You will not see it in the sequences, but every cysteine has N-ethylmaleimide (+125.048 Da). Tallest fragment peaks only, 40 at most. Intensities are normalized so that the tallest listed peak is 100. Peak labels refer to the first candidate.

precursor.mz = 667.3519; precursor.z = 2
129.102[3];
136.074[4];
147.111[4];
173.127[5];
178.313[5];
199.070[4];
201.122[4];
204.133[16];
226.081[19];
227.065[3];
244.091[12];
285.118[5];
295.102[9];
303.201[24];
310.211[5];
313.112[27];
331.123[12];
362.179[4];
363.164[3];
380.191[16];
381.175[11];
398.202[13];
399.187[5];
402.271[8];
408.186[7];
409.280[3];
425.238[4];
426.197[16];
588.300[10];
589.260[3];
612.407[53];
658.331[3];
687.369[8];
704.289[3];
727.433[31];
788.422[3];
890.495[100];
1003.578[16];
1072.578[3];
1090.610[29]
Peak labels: y1 147.111, y2 204.133, y3 303.201, y4 402.271, y6 612.407, y7 727.433, y8 890.495, y9 1003.578, y10 1090.610, b2 244.091, b3 331.123, y1-H2O 129.102, b2-H2O 226.081, b2-NH3 227.065, b3-H2O 313.112, b4-H2O 426.197, b5-H2O 589.260, b6-H2O 704.289, SI-CO internal 173.127, SI internal 201.122, PLV internal 310.211, PLVV internal 409.280, DPLV internal 425.238, imm Y 136.074
Best candidate: ENSIYDPLVVGK (confidence 0.99)
Modifications: none
Elemental formula: C60H96N14O20
Error: -2.5 ppm
Share of listed intensity explained: 79%
Backbone bonds with an ion: 9 of 11
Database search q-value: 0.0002
Protein: Clathrin heavy chain (FGENESH: predicted gene_5.177, A0A0K3CHW1)
Species: Rhodotorula toruloides

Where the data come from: Species listed for the study: Yarrowia lipolytica and Rhodotorula toruloides. The sample: strain: IFO0880; material: cells; method: label-free data-dependent acquisition, Orbitrap Fusion Lumos. Proteolysis was carried out with trypsin. The method of fragmentation was HCD.